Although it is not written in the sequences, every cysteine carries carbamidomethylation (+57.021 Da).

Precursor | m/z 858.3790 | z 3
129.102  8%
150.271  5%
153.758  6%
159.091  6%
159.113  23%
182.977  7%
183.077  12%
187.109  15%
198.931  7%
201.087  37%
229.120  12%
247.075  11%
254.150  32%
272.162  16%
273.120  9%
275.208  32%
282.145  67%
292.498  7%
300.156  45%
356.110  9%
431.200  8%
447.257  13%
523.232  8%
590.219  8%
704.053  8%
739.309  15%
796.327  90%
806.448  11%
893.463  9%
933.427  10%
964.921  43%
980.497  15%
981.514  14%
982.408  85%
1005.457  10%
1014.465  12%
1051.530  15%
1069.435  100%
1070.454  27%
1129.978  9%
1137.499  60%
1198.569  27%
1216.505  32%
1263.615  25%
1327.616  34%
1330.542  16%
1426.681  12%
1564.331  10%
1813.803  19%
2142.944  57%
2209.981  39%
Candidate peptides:
1. [+42.0106]-ASVMDVDEEEVEM[+15.9949]ASSSSGKGDKK, 99%
Modified residues: acetylation on the N-terminus and oxidation on M13
Chemical formula: C102H169N27O46S2
Error: -0.2 ppm
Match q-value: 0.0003
Precursor neutral mass: 2572.115 Da
Stretches of unproven order: A1-S2, S17-K20, G21-D22
Peak annotations: 129.102 y1-H2O | 183.077 b2-H2O | 187.109 y3-NH3++ | 201.087 b2 | 229.120 internal-EV | 247.075 internal-MD | 272.162 a3 | 275.208 y2 | 282.145 b3-H2O | 300.156 b3 | 431.200 b4 | 447.257 y4 | 806.448 y8 | 893.463 y9 | 964.921 y18++ | 980.497 y10 | 1005.457 y19-H2O++ | 1014.465 y19++ | 1051.530 y11 | 1137.499 y21++ | 1198.569 y12 | 1263.615 y13-CH4SO | 1327.616 y13 | 1426.681 y14 | 1813.803 y17 | 2142.944 y20 | 2209.981 y21-CH4SO

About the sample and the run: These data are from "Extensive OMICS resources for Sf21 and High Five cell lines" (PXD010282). Species listed for the study: Spodoptera frugiperda and Trichoplusia ni. Experimental condition: strain: High Five; material: cells; extract: tryptic peptides, high pH reversed-phase prefractionated; method: MaxQuant Andromeda peak list, HCD FTMS. Digested with trypsin. Multiply charged fragments may be listed at their singly charged m/z, since the data were charge-deconvoluted.